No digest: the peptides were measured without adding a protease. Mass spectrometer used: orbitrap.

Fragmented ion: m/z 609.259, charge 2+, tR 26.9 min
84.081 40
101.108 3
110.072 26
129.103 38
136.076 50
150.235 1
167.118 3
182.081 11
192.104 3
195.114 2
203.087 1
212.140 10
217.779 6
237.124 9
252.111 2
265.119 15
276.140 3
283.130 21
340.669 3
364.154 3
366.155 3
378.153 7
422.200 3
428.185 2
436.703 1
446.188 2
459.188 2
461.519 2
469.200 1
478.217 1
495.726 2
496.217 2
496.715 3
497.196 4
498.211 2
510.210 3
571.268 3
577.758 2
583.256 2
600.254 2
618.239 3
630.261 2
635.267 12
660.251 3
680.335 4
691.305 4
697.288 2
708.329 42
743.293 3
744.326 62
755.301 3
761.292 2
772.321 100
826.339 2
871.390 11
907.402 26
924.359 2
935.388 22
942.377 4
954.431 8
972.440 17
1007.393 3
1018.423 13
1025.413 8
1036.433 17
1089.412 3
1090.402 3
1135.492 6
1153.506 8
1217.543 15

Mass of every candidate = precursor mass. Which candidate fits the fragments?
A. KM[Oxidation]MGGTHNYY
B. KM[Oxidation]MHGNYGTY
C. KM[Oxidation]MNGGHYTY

Candidate C: KM[Oxidation]MNGGHYTY.

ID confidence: 98%
Annotated peaks:
772.321: b7
744.326: a7
136.076: imm Y
708.329: b7-CH4SO
84.081: imm K-NH3
110.072: imm H
935.388: b8
283.130: y2
1036.433: b9
972.440: b9-CH4SO
265.119: y2-H2O
1018.423: b9-H2O
635.267: b6
871.390: b8-CH4SO
182.081: y1
212.140: b2-CH4SO
1025.413: y9-CH4SO
378.153: b7-NH3++
942.377: y8
755.301: b7-NH3
618.239: b6-NH3
571.268: b6-CH4SO
276.140: b2
1089.412: y9
101.108: a1
366.155: internal NGGH
510.210: b9-NH3++
924.359: y8-H2O
252.111: internal GGH
583.256: y4
697.288: y6
600.254: parent-H2O++
459.188: b8-H2O++
446.188: y3
428.185: y3-H2O